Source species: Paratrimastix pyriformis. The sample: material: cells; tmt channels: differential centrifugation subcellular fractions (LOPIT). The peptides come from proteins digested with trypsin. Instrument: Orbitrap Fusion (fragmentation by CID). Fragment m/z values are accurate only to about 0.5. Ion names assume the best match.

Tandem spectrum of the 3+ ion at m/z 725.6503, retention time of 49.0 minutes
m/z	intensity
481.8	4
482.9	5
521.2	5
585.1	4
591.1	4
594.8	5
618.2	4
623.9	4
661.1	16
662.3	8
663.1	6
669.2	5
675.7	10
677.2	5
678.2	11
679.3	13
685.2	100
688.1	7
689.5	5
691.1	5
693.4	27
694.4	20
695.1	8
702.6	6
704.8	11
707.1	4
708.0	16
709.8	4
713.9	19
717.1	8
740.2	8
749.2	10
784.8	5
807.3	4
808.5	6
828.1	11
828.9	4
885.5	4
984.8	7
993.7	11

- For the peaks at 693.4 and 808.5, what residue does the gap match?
  The match is aspartate (D): gap 115.1, residue mass 115.0.

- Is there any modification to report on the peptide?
  Yes, it has acetylation on the N-terminus, oxidation on M1 and a TMT 6/10/11-plex tag on K17.

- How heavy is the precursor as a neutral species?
  The calculation (m/z − 1.00728) × 3 returns 2173.929 Da.

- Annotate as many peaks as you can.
  693.4 = y4 | 808.5 = y5 +D | 685.2 = y10 2+ | 749.2 = y11 2+ +Q | 828.1 = y13 2+ +SA | 885.5 = y14 2+ +D | 993.7 = y16 2+ +DT | 521.2 = b4 | 679.3 = b6 +SA | 807.3 = b7 +Q

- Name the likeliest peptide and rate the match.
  {"[+42.0106]-M[+15.9949]DTDSAQPTHPQDDSDK[+229.1629]": "99%"}

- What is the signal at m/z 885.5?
  For m/z 885.5, the assignment is y14 2+: the last 14 residues (DSAQPTHPQDDSDK), charge 2+.

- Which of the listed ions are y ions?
  y4, y5, y10, y11, y13, y14 and y16.

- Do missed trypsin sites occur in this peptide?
  None.

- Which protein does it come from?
  Uncharacterized protein (PAPYR_9609, A0ABQ8UC45), residues 1 to 17.